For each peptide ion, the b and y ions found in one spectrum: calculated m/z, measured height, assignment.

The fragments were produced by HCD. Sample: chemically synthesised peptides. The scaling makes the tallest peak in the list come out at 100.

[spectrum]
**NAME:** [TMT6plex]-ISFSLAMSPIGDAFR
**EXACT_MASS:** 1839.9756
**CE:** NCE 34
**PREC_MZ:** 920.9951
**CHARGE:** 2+
Peak m/z	height	assignment
175.119	30	y1
322.187	4	y2
343.254	66	b1
393.224	100	y3
430.286	32	b2
508.251	3	y4
565.273	6	y5
577.355	22	b3
664.387	27	b4
678.357	1	y6
775.410	20	y7
777.471	26	b5
848.508	35	b6
862.442	18	y8
979.548	21	b7
993.482	16	y9
1064.519	19	y10
1066.580	22	b8
1177.603	9	y11
1264.635	12	y12
1276.717	3	b10
1411.704	8	y13
1448.766	10	b12
1498.736	21	y14

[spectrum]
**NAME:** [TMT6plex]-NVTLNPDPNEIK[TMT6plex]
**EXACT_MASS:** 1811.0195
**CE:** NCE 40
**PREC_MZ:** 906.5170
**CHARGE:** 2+
Peak m/z	height	assignment
344.213	100	b1
376.276	63	y1
443.282	62	b2
489.360	31	y2
544.329	80	b3
618.402	12	y3
657.413	29	b4
732.445	7	y4
771.456	34	b5
829.498	83	y5
868.509	2	b6
944.525	3	y6
983.536	12	b7
1041.578	10	y7
1155.621	2	y8

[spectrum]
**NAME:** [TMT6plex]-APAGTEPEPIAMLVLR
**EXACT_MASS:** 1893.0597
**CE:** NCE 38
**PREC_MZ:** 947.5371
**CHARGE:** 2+
Peak m/z	height	assignment
175.119	26	y1
288.203	5	y2
301.207	100	b1
387.271	4	y3
398.260	6	b2
456.789	2	y8^2
469.297	11	b3
500.355	4	y4
526.319	12	b4
627.366	9	b5
631.396	4	y5
702.433	6	y6
756.409	28	b6
797.437	5	y15^2
912.570	35	y8
982.504	20	b8
1041.613	2	y9
1138.665	43	y10
1192.641	2	b10
1263.678	3	b11
1267.708	5	y11
1368.755	3	y12
1394.719	2	b12
1425.777	6	y13
1496.814	4	y14
1593.867	25	y15

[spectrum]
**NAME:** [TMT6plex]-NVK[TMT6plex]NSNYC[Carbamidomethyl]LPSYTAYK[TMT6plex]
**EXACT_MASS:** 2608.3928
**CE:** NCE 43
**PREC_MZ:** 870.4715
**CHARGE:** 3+
Peak m/z	height	assignment
344.213	50	b1
376.276	93	y1
400.773	11	b3^2
443.282	27	b2
457.795	16	b4^2
501.311	23	b5^2
539.339	58	y2
558.332	100	b6^2
610.376	42	y3
639.864	35	b7^2
711.424	30	y4
719.879	24	b8^2
776.421	4	b9^2
800.539	10	b3
874.487	10	y5
914.582	7	b4
961.519	13	y6
1058.572	20	y7
1115.657	10	b6
1278.721	2	b7